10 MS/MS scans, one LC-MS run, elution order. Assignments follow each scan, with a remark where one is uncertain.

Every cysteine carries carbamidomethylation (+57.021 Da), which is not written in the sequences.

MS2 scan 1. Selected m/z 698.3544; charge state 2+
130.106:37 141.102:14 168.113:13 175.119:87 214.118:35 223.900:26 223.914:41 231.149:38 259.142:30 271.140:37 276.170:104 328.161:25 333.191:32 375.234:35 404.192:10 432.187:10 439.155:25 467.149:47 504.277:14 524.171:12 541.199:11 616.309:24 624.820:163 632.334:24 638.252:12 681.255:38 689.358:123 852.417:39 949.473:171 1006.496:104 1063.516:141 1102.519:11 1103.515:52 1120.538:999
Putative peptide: no peptide assigned

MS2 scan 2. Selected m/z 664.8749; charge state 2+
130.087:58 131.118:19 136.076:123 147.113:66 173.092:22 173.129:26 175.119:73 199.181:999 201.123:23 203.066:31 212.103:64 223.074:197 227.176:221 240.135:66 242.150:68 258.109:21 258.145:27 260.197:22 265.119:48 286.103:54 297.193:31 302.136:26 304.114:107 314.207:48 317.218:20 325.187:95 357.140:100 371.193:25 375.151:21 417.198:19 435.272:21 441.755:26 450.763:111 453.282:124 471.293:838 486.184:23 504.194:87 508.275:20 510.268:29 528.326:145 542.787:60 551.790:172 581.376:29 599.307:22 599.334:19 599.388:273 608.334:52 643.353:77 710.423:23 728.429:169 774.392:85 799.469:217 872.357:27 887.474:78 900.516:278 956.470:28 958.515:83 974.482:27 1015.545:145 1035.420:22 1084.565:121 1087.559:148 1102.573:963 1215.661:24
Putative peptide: no confident match
Some peaks fit a peptide that may have been co-isolated: IQEALMDGKPAR (2+), giving 175.119 is y1 | 242.150 is b2 | 371.193 is b3 | 528.326 is y5 | 643.353 is y6 | 774.392 is y7 | 887.474 is y8 | 958.515 is y9 | 1087.559 is y10

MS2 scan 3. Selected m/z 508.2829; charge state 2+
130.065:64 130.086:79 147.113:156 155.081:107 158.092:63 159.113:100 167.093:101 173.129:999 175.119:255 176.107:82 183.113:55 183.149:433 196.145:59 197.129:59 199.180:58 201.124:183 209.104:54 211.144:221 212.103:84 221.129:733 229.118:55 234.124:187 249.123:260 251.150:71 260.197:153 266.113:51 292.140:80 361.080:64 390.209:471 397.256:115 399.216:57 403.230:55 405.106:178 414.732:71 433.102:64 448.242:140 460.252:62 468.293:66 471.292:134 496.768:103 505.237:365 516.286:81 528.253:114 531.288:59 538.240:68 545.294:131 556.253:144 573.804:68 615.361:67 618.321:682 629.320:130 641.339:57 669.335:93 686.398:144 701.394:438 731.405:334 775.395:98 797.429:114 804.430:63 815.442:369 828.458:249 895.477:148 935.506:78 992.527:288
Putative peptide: TVEAFAHLK - 99%
Mass error: +1.4 ppm; Matched intensity: 24%; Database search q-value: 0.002; Order not fixed by the main ion series: T1-V2
Peak annotations: 147.113 is y1 | 260.197 is y2 | 397.256 is y3 | 468.293 is y4 | 615.361 is y5 | 686.398 is y6 | 815.442 is y7 | 201.124 is b2 | 130.086 is y1-NH3 | 797.429 is y7-H2O | 399.216 is y7-H2O++ | 183.113 is b2-H2O | 173.129 is a2

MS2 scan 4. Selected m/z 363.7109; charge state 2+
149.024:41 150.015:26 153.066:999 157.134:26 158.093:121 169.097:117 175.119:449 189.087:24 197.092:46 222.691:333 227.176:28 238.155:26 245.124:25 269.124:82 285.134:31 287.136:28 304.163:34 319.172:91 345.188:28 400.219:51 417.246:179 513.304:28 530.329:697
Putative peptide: none found

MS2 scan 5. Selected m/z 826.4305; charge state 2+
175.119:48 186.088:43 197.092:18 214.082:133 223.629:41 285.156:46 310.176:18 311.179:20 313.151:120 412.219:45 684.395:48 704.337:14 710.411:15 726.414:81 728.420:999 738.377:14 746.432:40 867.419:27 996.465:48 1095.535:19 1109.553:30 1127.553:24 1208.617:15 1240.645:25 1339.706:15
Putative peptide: unassigned

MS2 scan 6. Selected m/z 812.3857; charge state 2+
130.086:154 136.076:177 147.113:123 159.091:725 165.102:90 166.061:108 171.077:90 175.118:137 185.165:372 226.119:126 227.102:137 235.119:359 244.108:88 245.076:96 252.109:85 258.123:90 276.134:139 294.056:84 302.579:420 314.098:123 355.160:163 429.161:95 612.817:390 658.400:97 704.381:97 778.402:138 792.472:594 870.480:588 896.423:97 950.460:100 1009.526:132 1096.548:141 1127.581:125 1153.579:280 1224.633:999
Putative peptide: none found

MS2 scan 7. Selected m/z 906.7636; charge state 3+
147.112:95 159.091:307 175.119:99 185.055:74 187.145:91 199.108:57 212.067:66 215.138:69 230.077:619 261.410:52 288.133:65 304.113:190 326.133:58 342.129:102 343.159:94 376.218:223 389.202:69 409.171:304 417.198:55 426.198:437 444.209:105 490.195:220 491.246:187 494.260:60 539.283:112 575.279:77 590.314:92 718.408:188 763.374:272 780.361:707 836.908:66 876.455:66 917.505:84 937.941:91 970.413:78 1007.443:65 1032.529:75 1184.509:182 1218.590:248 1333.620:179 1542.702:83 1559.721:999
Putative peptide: no confident match

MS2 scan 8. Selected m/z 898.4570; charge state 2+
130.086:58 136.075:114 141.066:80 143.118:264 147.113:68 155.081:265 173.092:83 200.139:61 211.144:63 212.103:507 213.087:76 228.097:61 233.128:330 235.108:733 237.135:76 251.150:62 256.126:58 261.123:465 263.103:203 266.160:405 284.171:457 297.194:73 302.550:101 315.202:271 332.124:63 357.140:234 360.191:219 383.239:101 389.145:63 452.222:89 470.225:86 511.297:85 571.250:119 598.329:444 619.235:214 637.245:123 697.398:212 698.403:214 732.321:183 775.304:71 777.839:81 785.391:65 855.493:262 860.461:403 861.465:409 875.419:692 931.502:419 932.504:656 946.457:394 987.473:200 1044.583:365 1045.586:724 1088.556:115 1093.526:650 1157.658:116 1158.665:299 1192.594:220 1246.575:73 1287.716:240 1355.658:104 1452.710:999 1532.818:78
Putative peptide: unidentified
Some peaks fit a peptide that may have been co-isolated: DFSGTEILAYVSQVHK (2+), giving 147.113 is y1 | 263.103 is b2 | 284.171 is y2 | 383.239 is y3 | 511.297 is y4 | 598.329 is y5 | 637.245 is b6 | 697.398 is y6 | 860.461 is y7 | 931.502 is y8 | 1044.583 is y9

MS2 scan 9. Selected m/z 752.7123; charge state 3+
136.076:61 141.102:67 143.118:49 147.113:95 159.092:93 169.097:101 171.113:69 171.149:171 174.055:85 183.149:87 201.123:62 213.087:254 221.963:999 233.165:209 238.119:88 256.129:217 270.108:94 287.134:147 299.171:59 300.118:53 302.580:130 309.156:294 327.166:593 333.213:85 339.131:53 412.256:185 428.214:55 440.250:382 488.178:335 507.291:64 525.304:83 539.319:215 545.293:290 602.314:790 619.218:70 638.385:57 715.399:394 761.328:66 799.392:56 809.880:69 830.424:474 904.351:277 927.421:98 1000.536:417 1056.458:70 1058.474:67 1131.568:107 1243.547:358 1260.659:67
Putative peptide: unassigned

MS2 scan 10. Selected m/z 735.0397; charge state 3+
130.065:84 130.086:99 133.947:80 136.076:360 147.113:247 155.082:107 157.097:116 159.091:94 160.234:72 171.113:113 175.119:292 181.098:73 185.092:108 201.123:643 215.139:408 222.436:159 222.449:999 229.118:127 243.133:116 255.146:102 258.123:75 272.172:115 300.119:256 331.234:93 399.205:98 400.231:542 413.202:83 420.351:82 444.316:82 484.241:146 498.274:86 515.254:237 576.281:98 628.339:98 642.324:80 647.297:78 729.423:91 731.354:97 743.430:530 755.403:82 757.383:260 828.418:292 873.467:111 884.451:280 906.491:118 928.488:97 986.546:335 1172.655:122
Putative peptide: DIYHLLEHEFYPSDLALK - 98%
Mass error: -1.1 ppm; Matched intensity: 36%; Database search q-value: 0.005; Order not fixed by the main ion series: D1-I2, Y3-L5, H8-F10, P12-D14, A16-L17
Peak annotations: 147.113 is y1 | 331.234 is y3 | 444.316 is y4 | 743.430 is y7 | 906.491 is y8 | 229.118 is b2 | 642.324 is b5 | 755.403 is b6 | 884.451 is b7 | 130.086 is y1-NH3 | 201.123 is a2 | 300.119 is int(PSD) | 413.202 is int(PSDL) | 484.241 is int(PSDLA) | 136.076 is imm(Y)

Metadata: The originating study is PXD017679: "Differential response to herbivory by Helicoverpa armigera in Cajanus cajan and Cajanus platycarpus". Origin (species): Cajanus cajan. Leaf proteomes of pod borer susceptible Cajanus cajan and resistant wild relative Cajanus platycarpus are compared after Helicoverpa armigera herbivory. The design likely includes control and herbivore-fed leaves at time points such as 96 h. Sample conditions: material: leaf. Protease: trypsin. The instrument in this experiment was Q Exactive HF.